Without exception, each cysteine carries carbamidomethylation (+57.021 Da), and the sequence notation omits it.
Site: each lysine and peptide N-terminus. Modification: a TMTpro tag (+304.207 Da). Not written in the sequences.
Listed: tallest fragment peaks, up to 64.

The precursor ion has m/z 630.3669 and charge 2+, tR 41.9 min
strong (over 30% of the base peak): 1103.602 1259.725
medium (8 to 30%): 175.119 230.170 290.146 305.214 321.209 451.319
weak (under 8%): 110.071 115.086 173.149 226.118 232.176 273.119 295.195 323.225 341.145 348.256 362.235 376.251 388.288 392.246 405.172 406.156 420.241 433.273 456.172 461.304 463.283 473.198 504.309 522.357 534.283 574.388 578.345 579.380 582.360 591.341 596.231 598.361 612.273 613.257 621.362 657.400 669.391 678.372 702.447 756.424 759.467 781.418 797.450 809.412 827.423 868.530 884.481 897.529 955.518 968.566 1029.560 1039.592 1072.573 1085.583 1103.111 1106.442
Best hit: AGASSMK
Match confidence: 0.90
Modifications: only the fixed ones
Precursor mass error: -0.6 ppm
Bond coverage: 6 of 6
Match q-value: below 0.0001
Protein match: Sorting nexin-9 (Snx9, Q91VH2)
Measured neutral mass: 1258.719 Da
Order taken from the database: none
Fragment matches:
p 1259.725
y1 451.319
whole tag 305.214
b1 376.251
y6 884.481
b6 809.412
b5 678.372
y2 582.360
b2 433.273
a1 348.256
y4 756.424
b4 591.341
y3 669.391
a6 781.418
b3 504.309
p-18^2+ 621.362

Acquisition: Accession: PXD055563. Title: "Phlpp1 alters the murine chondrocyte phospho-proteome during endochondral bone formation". Sample: Mus musculus. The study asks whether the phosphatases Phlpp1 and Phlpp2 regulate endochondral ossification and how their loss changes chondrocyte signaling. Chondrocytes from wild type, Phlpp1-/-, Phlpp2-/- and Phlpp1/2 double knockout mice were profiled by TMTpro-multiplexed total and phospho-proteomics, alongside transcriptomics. Sample details: material: chondrocytes; extract: total protein (unenriched); fraction: 09. The proteins had been digested by trypsin. The peptides were measured on Orbitrap Fusion Lumos.